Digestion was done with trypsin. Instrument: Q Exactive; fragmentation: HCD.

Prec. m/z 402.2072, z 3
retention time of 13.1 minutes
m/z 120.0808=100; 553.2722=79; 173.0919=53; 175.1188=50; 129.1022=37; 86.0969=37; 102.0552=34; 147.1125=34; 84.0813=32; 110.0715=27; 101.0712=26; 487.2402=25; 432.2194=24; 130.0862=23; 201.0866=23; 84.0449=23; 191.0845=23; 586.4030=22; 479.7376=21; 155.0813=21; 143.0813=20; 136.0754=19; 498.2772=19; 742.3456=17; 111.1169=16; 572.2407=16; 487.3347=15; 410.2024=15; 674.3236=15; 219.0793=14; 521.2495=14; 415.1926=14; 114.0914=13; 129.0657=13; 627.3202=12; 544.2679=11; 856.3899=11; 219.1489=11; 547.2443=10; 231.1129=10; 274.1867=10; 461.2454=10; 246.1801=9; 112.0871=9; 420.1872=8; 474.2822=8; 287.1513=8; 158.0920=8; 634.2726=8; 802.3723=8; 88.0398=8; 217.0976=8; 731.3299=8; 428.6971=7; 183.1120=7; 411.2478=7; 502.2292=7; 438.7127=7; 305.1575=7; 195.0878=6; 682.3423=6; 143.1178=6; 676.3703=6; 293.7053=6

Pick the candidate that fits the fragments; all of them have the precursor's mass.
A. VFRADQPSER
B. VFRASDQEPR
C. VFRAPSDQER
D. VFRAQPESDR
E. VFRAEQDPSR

Candidate C: VFRAPSDQER. b and y ions that find a matching peak: 6 for A, 6 for B, 9 for C, 6 for D and 6 for E.

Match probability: 0.99
Identified fragments: 84.0449 -> immonium E-H2O, 88.0398 -> immonium D, 101.0712 -> immonium Q, 102.0552 -> immonium E, 112.0871 -> immonium R-NH3, 120.0808 -> immonium F, 158.0920 -> y1-NH3, 175.1188 -> y1, 219.1489 -> a2, 415.1926 -> y3-NH3, 432.2194 -> y3, 474.2822 -> b4, 479.7376 -> y8 2+, 544.2679 -> y9-H2O 2+, 547.2443 -> y4, 553.2722 -> y9 2+, 634.2726 -> y5, 731.3299 -> y6, 802.3723 -> y7
Probable co-eluting peptide: AEFNDESHVR, 3+, precursor 401.85. Ions: 201.0866 -> b2, 274.1867 -> y2, 411.2478 -> y3, 498.2772 -> y4, 627.3202 -> y5, 742.3456 -> y6, 856.3899 -> y7